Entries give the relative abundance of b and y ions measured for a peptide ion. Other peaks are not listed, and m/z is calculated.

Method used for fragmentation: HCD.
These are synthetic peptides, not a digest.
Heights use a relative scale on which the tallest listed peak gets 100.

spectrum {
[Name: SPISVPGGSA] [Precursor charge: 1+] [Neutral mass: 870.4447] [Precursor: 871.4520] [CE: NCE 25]
# Product m/z,Intensity,Annotation
388.183,100,y5
484.277,18,b5
385.208,7,b4
487.251,6,y6
298.176,5,b3
574.283,4,y7
782.404,3,b9
695.372,2,b8
581.329,1,b6
}

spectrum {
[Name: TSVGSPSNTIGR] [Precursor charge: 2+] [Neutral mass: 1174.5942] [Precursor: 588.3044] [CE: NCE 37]
# Product m/z,Intensity,Annotation
888.453,100,y9
744.400,95,y7
189.087,30,b2
831.432,22,y8
647.347,20,y6
987.522,20,y10
372.704,18,y7(2+)
560.315,10,y5
175.119,9,y1
232.140,9,y2
446.272,9,y4
345.224,7,y3
416.220,3,y8(2+)
345.177,2,b4
1074.554,2,y11
}

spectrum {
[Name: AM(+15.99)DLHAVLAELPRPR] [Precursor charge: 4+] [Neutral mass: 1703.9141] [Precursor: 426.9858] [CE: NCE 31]
# Product m/z,Intensity,Annotation
561.343,100,y10(2+)
476.290,94,y8(2+)
420.251,65,y11(3+)
525.825,60,y9(2+)
419.748,41,y7(2+)
319.708,36,y5(2+)
629.873,30,y11(2+)
545.300,18,y14(3+)
525.326,16,y4
496.288,13,y13(3+)
292.628,11,b5(2+)
457.945,11,y12(3+)
838.489,7,y7
263.166,6,y4(2+)
272.172,6,y2
334.107,6,b3
384.230,6,y6(2+)
638.410,5,y5
175.119,4,y1
584.250,4,b5
686.415,4,y12(2+)
767.452,4,y6
219.080,3,b2
655.287,3,b6
951.573,3,y8
328.147,2,b6(2+)
447.191,2,b4
743.928,2,y13(2+)
1050.642,2,y9
}

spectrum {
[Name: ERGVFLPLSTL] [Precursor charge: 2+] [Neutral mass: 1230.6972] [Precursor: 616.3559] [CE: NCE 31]
# Product m/z,Intensity,Annotation
702.393,100,b6
912.530,45,b8
400.227,33,b7(2+)
233.150,26,y2
999.562,23,b9
530.318,19,y5
589.309,13,b5
351.700,9,b6(2+)
132.102,8,y1
320.182,7,y3
456.769,4,b8(2+)
1100.610,4,b10
442.241,3,b4
}

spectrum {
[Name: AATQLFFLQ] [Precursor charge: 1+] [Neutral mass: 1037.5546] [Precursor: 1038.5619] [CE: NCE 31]
# Product m/z,Intensity,Annotation
485.272,100,b5
632.340,95,b6
372.188,91,b4
260.160,90,y2
147.076,44,y1
779.409,38,b7
244.129,36,b3
407.229,15,y3
143.081,14,b2
554.297,13,y4
892.493,13,b8
}

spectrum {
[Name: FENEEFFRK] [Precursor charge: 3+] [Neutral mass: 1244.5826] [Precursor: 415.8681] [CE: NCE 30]
# Product m/z,Intensity,Annotation
597.351,100,y4
726.393,83,y5
450.282,55,y3
485.243,53,y7(2+)
549.764,49,y8(2+)
855.436,42,y6
277.118,26,b2
303.214,24,y2
147.113,18,y1
299.179,16,y4(2+)
428.222,14,y6(2+)
969.479,8,y7
520.204,7,b4
391.161,6,b3
225.645,4,y3(2+)
363.700,4,y5(2+)
}

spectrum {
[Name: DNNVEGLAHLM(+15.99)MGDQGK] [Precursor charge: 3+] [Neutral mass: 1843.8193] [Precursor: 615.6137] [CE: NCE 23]
# Product m/z,Intensity,Annotation
701.826,100,y13(2+)
637.305,41,y12(2+)
808.382,32,y15(2+)
751.361,30,y14(2+)
230.077,21,b2
344.120,17,b3
443.188,14,b4
552.252,10,y10(2+)
516.734,5,y9(2+)
608.794,4,y11(2+)
332.193,3,y3
572.231,3,b5
782.317,3,y7
895.401,2,y8
1032.460,2,y9
}